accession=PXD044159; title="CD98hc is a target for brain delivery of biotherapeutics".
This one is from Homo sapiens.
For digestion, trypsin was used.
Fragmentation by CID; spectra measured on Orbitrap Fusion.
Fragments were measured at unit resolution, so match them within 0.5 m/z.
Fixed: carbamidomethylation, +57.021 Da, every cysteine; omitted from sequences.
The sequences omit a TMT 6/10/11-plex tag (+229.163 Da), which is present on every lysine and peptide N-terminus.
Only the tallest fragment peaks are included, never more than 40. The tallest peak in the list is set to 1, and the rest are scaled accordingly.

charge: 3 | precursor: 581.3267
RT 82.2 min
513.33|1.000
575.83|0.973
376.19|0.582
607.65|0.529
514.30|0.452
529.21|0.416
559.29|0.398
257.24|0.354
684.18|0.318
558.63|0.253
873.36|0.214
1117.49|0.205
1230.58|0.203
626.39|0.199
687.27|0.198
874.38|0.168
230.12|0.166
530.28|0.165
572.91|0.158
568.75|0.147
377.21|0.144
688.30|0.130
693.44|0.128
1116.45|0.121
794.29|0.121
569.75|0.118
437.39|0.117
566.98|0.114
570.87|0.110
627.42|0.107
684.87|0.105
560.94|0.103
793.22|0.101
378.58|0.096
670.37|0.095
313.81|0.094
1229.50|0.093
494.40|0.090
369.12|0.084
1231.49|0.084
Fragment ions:
y2²⁺	257.24
y3²⁺	313.81
y1	376.19
y1+i	377.21
b6²⁺	437.39
b7²⁺	494.40
y2	513.33
y2+i	514.30
b3	529.21
b3+i	530.28
b8²⁺	558.63
y8²⁺	607.65
y3	626.39
y3+i	627.42
b10²⁺	684.18
b5	687.27
b6	873.36
b8	1116.45
b9	1229.50
Best hit: ALDTGWNELHK - 99%
Mods: only the fixed ones; Molecular formula: C73[13C]8H126N18[15N]2O22; Mass error: +1.0 ppm; Explained intensity: 59%; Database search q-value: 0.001; Protein match: Spectrin beta chain, non-erythrocytic 1 (SPTBN1, Q01082); Measured neutral mass: 1740.958 Da